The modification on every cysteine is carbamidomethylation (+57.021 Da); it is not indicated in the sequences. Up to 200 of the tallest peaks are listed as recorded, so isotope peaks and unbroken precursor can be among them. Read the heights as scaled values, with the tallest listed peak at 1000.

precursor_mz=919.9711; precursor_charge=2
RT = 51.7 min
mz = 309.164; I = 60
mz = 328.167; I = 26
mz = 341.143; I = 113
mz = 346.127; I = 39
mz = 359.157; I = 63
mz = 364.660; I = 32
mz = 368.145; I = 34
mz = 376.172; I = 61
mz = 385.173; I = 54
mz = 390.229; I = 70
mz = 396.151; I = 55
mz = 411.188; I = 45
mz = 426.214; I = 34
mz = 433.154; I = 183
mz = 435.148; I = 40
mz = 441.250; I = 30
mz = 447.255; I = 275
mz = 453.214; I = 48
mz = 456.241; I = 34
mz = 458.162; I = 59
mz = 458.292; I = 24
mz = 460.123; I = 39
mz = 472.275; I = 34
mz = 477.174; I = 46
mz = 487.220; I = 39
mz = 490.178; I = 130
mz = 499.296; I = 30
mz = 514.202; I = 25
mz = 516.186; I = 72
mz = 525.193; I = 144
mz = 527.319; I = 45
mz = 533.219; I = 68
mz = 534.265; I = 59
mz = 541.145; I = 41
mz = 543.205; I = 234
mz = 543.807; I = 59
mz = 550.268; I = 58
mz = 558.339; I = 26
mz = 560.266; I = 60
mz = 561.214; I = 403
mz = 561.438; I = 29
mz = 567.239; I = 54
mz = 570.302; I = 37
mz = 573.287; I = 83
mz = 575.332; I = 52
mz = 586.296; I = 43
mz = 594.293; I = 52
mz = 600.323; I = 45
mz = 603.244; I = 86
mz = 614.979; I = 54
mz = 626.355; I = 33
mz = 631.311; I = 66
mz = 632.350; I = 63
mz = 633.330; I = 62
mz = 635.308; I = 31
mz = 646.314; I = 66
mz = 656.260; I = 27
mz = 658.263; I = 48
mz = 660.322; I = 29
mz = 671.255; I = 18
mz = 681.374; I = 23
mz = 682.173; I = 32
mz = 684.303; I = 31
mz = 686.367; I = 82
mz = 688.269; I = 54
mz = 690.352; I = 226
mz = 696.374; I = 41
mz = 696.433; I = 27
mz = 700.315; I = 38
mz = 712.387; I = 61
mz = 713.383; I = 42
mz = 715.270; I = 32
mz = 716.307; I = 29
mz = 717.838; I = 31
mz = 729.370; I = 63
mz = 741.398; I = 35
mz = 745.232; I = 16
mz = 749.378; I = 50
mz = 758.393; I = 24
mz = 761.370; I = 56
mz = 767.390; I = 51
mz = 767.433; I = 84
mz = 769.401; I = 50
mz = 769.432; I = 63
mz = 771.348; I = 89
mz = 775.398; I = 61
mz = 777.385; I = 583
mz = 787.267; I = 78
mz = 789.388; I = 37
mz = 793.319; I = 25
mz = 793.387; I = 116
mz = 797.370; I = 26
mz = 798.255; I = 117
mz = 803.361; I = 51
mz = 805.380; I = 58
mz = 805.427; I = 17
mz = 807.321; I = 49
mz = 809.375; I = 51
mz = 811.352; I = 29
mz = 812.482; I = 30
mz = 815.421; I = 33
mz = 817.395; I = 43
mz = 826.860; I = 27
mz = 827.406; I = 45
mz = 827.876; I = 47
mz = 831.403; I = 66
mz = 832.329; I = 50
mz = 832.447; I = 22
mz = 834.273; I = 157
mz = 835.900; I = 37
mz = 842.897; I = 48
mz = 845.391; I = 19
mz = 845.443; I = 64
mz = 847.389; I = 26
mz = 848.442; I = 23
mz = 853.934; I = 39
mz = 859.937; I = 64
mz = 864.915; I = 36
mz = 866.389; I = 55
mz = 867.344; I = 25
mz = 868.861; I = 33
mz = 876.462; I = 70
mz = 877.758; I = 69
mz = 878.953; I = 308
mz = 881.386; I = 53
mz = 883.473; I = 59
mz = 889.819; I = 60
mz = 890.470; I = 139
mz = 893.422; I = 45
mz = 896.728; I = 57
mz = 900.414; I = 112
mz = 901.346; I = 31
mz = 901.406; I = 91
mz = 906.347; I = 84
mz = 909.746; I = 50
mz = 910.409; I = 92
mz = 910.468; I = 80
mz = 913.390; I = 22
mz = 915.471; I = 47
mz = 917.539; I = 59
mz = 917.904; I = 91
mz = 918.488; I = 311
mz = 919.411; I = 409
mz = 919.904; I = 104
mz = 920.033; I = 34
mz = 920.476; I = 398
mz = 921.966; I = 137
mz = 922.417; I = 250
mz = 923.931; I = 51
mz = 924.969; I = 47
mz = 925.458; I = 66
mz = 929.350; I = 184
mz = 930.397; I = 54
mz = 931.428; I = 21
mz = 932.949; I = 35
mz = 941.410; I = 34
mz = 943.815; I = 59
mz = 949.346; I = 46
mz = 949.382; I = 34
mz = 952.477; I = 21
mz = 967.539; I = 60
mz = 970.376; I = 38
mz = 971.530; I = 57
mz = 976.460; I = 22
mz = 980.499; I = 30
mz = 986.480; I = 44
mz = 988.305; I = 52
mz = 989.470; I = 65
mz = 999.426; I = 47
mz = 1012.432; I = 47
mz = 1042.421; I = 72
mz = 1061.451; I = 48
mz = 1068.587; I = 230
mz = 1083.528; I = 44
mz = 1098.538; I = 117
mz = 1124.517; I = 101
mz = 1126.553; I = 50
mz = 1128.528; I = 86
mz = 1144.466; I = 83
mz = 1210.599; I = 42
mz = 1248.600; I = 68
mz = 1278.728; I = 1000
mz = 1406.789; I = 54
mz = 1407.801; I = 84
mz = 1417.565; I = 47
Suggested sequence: SDETGAPITSIALSSVYK - probable, 90%
Mods: none | Formula: C80H131N19O30 | Monoisotopic mass: 1837.9309 Da | Precursor mass error: -1.8 ppm | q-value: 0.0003 | Measured neutral mass: 1837.928 Da
Marked peaks: 359.157 = internal ETGA, 433.154 = b4+, 490.178 = b5+, 533.219 = a6+, 543.205 = b6-H2O+, 561.214 = b6+, 658.263 = b7+, 767.433 = y7+, 771.348 = b8+, 876.462 = y17++, 941.410 = b10-H2O+, 967.539 = y9+, 1068.587 = y10+, 1278.728 = y12+, 1406.789 = y14+, 1407.801 = y14+ isotope

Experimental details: The sample comes from Arabidopsis thaliana. Digested with trypsin. Spectrometer: maXis.